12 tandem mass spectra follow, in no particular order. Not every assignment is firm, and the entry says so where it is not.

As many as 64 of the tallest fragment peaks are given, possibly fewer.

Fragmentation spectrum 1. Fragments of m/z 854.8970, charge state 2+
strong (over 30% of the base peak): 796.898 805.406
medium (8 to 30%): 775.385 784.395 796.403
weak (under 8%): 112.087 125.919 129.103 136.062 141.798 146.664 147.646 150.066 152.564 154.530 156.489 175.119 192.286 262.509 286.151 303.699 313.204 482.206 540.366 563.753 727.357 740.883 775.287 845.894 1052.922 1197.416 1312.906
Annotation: none
Ranking: unidentified

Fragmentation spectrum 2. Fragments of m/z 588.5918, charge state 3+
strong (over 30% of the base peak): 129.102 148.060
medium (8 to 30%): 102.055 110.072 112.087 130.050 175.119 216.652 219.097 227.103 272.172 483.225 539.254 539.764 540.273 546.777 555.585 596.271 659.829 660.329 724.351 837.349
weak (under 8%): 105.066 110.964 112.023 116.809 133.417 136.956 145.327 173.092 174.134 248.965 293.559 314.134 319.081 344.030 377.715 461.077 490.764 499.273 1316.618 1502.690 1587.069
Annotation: none
Ranking: none found

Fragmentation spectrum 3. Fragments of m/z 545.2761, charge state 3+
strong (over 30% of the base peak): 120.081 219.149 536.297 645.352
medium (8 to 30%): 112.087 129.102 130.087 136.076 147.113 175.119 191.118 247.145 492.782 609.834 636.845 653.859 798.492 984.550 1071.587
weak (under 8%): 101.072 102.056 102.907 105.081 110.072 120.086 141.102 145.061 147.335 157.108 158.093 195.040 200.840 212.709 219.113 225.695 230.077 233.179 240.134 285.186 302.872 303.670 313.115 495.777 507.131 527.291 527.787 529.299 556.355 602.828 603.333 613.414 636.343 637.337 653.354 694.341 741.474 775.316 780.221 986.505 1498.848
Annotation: 147.113 -> y1, 694.341 -> y12++, 247.145 -> b2, 129.102 -> y1-H2O, 130.087 -> y1-NH3, 613.414 -> y5-H3PO4, 741.474 -> y6-H3PO4, 798.492 -> y7-H3PO4, 984.550 -> y9-H3PO4, 492.782 -> y9-H3PO4++, 1071.587 -> y10-H3PO4, 536.297 -> y10-H3PO4++, 609.834 -> y11-H3PO4++, 645.352 -> y12-H3PO4++, 219.149 -> a2, 145.061 -> int(SG), 191.118 -> int(AF-CO), 219.113 -> int(AF), 101.072 -> immonium Q, 102.056 -> immonium E, 112.087 -> immonium R-NH3, 120.081 -> immonium F
Ranking:
1. FVAFSGEGQS[+79.9663]LRKK | very strong
Modified residues: phosphorylation on S10; Backbone bonds with an ion: 2 of 13; Taxon: Homo sapiens

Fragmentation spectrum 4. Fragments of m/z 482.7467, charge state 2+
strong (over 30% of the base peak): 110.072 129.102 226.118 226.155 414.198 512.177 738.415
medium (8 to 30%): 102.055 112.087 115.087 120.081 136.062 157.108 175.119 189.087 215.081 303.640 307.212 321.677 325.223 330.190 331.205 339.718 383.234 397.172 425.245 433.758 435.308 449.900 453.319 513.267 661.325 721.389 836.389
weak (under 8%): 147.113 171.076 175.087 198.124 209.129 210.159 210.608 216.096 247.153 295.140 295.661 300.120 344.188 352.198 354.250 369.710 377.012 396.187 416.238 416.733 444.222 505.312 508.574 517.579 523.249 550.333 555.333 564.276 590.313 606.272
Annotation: 512.177 -> y4, 836.389 -> y7, 226.155 -> b2, 354.250 -> b3, 453.319 -> b4, 339.718 -> b6++, 383.234 -> b7++, 102.055 -> y1-H3PO4, 189.087 -> y2-H3PO4, 414.198 -> y4-H3PO4, 513.267 -> y5-H3PO4, 738.415 -> y7-H3PO4, 369.710 -> y7-H3PO4++, 209.129 -> b2-NH3, 435.308 -> b4-H2O, 331.205 -> b6-NH3++, 433.758 -> precursor-H3PO4++, 198.124 -> int(PQ-CO), 216.096 -> int(QS), 226.118 -> int(PQ), 325.223 -> int(PKV), 550.333 -> int(PKVPQ)
Ranking:
1. KPKVPQST[+79.9663] | strong
2. KPKVPQS[+79.9663]T | very weak
The doubt is over which residue is modified.
Modified residues: phosphorylation on T8; Backbone bonds with an ion: 6 of 7; Taxon: Homo sapiens

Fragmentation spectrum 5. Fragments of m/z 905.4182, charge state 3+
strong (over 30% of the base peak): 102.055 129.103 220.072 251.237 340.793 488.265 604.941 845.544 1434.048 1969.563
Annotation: none
Ranking: no confident match

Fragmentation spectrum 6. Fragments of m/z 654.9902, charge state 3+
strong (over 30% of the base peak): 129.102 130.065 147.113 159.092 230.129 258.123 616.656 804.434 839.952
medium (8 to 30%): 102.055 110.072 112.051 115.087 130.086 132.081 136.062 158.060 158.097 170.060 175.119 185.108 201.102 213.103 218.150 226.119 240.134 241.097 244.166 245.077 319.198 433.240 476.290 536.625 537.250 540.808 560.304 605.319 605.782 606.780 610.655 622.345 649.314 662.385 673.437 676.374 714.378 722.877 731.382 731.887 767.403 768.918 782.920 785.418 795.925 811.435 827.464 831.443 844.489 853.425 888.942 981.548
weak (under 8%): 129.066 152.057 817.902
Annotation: 147.113 -> y1, 218.150 -> y2, 319.198 -> y3, 433.240 -> y4, 662.385 -> y6, 817.902 -> y14++, 853.425 -> y15++, 888.942 -> y16++, 258.123 -> b2, 129.102 -> y1-H2O, 130.086 -> y1-NH3, 844.489 -> y8-H3PO4, 981.548 -> y9-H3PO4, 676.374 -> y12-H3PO4++, 768.918 -> y14-H3PO4++, 804.434 -> y15-H3PO4++, 839.952 -> y16-H3PO4++, 230.129 -> a2, 649.314 -> precursor-NH3+++, 129.066 -> int(AG), 110.072 -> immonium H, 159.092 -> immonium W
Ranking:
1. WAAGQNKQHS[+79.9663]ITKNTAK | strong
2. WAAGQNKQHSIT[+79.9663]KNTAK | very weak
The doubt is over which residue is modified.
Modified residues: phosphorylation on S10; Backbone bonds with an ion: 8 of 16; Taxon: Homo sapiens

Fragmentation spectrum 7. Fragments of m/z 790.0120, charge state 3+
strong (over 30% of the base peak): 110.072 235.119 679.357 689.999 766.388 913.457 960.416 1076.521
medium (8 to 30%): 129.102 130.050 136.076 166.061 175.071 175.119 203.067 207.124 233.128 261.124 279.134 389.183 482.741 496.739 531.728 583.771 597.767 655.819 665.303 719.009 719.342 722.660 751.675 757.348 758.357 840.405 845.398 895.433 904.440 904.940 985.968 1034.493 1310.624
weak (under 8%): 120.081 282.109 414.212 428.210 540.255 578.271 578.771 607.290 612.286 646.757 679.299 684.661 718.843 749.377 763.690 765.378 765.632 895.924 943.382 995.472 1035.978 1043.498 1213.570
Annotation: 279.134 -> y2, 679.357 -> y5, 766.388 -> y6, 913.457 -> y7, 1076.521 -> y8, 1213.570 -> y9, 607.290 -> y9++, 1310.624 -> y10, 655.819 -> y10++, 722.660 -> y17+++, 751.675 -> y18+++, 203.067 -> b2, 646.757 -> b11++, 261.124 -> y2-H2O, 718.843 -> y12-H3PO4++, 840.405 -> y14-H3PO4++, 904.440 -> y15-H3PO4++, 985.968 -> y16-H3PO4++, 1034.493 -> y17-H3PO4++, 282.109 -> b3-H2O, 960.416 -> b9-H3PO4, 597.767 -> b11-H3PO4++, 679.299 -> b12-H3PO4++, 175.071 -> a2, 757.348 -> precursor-H3PO4+++, 207.124 -> int(PH-CO), 235.119 -> int(PH), 389.183 -> int(PYQ), 110.072 -> immonium H, 120.081 -> immonium F, 136.076 -> immonium Y, 904.940 -> y15-H3PO4++ M+1
Ranking:
1. DSPYQSRGS[+79.9663]PHYFSPFRPY | strong
2. DSPYQS[+79.9663]RGSPHYFSPFRPY | very weak
The doubt is over which residue is modified.
Modified residues: phosphorylation on S9; Backbone bonds with an ion: 9 of 18; Taxon: Homo sapiens

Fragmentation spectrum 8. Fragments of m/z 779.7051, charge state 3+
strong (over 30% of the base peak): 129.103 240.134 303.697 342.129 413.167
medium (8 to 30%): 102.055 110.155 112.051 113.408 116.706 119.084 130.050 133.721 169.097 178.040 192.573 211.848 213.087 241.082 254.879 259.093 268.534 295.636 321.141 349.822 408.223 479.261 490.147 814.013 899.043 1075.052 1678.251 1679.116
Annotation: none
Ranking: unassigned

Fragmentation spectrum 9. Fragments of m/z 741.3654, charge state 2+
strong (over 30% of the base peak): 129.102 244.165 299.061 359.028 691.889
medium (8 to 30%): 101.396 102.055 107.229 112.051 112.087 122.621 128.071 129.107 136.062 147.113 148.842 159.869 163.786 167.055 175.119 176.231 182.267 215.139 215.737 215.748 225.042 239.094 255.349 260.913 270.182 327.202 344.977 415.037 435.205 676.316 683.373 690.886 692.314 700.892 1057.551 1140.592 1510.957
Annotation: none
Ranking: unknown

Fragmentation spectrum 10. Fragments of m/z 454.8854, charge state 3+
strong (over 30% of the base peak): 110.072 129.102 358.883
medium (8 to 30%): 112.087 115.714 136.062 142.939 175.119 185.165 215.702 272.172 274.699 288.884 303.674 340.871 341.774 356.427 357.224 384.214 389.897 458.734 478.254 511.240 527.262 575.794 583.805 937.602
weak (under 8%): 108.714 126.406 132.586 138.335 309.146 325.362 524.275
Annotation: none
Ranking: no peptide assigned

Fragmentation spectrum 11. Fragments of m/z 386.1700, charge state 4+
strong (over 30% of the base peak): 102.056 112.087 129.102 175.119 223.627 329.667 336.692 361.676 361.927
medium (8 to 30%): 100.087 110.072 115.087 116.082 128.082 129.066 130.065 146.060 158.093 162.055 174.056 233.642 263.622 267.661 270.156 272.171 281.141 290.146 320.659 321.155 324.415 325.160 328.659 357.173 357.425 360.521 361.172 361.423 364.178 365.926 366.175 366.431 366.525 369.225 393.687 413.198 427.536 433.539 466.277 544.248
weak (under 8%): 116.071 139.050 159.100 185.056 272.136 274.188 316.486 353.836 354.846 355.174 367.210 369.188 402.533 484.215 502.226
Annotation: none
Ranking: no reliable match

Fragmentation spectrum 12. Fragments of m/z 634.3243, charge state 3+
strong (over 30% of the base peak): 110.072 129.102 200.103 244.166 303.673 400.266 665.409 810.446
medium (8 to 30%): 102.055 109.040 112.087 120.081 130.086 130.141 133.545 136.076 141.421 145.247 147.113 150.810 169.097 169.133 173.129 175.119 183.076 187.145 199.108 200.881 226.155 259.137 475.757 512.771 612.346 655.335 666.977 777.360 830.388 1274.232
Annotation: none
Ranking: unidentified

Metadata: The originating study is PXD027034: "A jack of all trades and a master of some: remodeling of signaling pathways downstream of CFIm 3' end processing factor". Taxonomy: Homo sapiens. The experiment used Q Exactive HF as its mass spectrometer.